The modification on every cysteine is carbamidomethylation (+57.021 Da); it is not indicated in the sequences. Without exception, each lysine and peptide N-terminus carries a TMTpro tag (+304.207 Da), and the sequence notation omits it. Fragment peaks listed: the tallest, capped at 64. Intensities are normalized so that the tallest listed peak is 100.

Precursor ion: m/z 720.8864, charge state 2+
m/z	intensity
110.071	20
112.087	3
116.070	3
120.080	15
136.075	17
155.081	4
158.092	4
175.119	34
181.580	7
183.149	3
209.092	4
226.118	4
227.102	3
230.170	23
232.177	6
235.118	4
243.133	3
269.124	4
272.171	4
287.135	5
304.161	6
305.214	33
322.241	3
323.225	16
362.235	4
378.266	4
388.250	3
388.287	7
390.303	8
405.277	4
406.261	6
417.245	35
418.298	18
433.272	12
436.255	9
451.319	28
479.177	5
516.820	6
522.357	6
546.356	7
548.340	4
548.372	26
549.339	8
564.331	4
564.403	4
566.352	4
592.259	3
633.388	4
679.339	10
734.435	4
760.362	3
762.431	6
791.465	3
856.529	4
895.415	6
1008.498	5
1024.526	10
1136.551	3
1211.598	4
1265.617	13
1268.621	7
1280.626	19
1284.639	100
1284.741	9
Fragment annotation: 175.119 (y1+); 304.161 (y2+); 417.245 (y3+); 679.339 (y5+); 895.415 (y7+); 1008.498 (y8+); 433.272 (b1+); 546.356 (b2+); 633.388 (b3+); 762.431 (b4+); 1024.526 (b6+); 158.092 (y1-NH3+); 287.135 (y2-NH3+); 405.277 (a1+); 734.435 (a4+); 479.177 (int. SEFD); 112.087 (imm R-NH3); 120.080 (imm F); 305.214 (whole tag)
Possible sequences:
  QLSEFDIER (0.99)
Modifications: only the fixed ones | Elemental formula: C57[13C]7H102N14[15N]2O21 | Monoisotopic mass: 1439.7581 Da | Intensity explained: 32% | Source protein: CTTNBP2 N-terminal-like protein (Cttnbp2nl, Q99LJ0) | Observed mass: 1439.758 Da | Order not shown by the fragments: F5-D6

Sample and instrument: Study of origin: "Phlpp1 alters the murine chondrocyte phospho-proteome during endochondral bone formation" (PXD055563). Organism of origin: Mus musculus. Protease: trypsin. Recorded on Orbitrap Fusion Lumos.